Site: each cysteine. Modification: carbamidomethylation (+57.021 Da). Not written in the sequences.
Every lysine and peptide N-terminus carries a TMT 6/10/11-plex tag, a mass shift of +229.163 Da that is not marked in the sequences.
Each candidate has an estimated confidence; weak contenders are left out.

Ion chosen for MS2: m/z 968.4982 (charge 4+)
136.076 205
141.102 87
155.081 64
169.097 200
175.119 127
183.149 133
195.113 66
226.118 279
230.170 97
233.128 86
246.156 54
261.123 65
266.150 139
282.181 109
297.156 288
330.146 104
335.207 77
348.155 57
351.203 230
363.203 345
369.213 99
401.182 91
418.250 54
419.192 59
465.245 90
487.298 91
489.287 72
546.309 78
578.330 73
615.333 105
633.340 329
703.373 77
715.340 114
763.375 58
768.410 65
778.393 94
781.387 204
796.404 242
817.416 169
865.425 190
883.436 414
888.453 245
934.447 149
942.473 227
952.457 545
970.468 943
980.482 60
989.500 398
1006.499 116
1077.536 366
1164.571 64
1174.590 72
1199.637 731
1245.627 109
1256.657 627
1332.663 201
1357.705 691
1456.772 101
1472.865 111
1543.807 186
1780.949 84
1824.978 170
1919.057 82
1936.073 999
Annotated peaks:
Imm-Y	136.076
internal-PA-CO	141.102
internal-GP	155.081
internal-PA	169.097
y1	175.119
internal-PP	195.113
internal-PQ	226.118
intact tag	230.170
internal-PY-CO	233.128
y2	246.156
internal-PY	261.123
internal-PPA	266.150
internal-PAL	282.181
internal-APQ	297.156
internal-PYS-H2O	330.146
internal-PYS	348.155
internal-PPPA	363.203
internal-PALS	369.213
b2	418.250
internal-APYS	419.192
internal-PQAPA	465.245
y4	487.298
b3	489.287
b4	546.309
internal-PQAPAL	578.330
b5-H2O	615.333
b5	633.340
y6	703.373
a6	768.410
b6-H2O	778.393
b6	796.404
y7	817.416
b7-H2O	865.425
b7	883.436
y8	888.453
a8	942.473
b8-H2O	952.457
b8	970.468
y9	989.500
b10	1164.571
y11	1199.637
y12	1256.657
b12	1332.663
y13	1357.705
y14	1456.772
y15	1543.807
y18	1824.978
Proposed peptide: TSAGSYSSPPPAPYSAPQAPALSVTGPITANSEQIAR
ID confidence: 0.99
Intensity explained: 76%
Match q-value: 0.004
Source protein: TOM1-like protein 2 (TOM1L2, Q6ZVM7)
Precursor neutral mass: 3869.964 Da

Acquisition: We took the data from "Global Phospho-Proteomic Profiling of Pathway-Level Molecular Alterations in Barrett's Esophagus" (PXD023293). The sample is from Homo sapiens. Experimental condition: material: esophageal biopsy; multiplexed: Barrett's esophagus, paired adjacent normal and non-Barrett's control biopsies. Protein digestion was performed with trypsin. Analysis was carried out on Q Exactive HF-X. Charge deconvolution was applied to those fragments whose charge was readable.